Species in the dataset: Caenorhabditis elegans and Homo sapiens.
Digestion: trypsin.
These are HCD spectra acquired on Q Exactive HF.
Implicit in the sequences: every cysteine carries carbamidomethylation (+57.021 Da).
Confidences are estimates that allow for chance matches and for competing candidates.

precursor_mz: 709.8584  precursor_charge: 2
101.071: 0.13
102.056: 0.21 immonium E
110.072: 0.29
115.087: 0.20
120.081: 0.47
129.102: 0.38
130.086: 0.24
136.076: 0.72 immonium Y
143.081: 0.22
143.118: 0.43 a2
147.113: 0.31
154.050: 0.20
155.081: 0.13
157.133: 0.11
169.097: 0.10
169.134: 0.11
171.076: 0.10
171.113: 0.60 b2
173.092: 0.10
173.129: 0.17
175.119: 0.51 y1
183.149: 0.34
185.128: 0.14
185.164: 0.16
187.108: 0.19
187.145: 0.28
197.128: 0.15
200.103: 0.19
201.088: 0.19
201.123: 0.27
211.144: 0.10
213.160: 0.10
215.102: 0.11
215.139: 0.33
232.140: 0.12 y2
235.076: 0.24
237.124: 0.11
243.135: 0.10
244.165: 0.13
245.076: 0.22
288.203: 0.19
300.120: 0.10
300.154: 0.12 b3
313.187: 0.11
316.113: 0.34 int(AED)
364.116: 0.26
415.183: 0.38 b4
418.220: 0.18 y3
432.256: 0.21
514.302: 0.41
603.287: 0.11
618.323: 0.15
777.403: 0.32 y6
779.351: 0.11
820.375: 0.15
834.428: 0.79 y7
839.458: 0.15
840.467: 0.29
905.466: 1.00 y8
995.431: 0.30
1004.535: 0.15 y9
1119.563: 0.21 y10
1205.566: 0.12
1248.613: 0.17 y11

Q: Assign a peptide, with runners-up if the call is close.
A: VAEDVAGPYVWGR
Assignment confidence: 99%
Probably co-isolated: AAGATIVHDITEESDADGSIR (3+, m/z 710.01): b2 (143.081) | b3 (200.103) | y2 (288.203) | y4 (432.256) | y6 (618.323) | y8 (820.375)